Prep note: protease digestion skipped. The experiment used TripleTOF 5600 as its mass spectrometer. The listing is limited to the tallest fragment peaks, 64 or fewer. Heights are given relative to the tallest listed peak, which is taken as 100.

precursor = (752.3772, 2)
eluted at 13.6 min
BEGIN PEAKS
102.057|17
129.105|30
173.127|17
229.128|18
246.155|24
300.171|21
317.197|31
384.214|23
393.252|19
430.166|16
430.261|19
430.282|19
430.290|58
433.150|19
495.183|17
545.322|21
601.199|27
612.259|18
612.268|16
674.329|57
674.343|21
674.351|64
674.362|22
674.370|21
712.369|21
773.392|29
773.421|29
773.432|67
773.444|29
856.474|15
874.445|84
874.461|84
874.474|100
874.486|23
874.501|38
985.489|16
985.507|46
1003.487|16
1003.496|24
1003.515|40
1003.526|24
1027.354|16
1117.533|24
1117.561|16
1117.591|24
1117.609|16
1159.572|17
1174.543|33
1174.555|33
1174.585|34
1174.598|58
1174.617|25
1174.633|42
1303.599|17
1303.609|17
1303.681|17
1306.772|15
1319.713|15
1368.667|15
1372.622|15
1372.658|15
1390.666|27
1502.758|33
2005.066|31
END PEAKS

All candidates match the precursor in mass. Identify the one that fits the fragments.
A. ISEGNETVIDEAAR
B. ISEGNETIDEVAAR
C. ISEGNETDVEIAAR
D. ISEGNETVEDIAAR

The answer is D. Number of matched b and y ions: 10 for A, 10 for B, 10 for C and 12 for D.

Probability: 0.99
What each peak is: 874.461 y_8 | 1174.555 y_11 | 317.197 y_3 | 773.421 y_7 | 1390.666 y_13 | 1003.496 y_9 | 246.155 y_2 | 300.171 y_3-NH3 | 674.343 y_6 | 545.322 y_5 | 430.282 y_4 | 612.259 b_6-H2O | 229.128 y_2-NH3 | 1303.609 y_12 | 173.127 a_2 | 102.057 E immonium | 1117.561 y_10 | 985.489 y_9-H2O | 1372.622 y_13-H2O | 856.474 y_8-H2O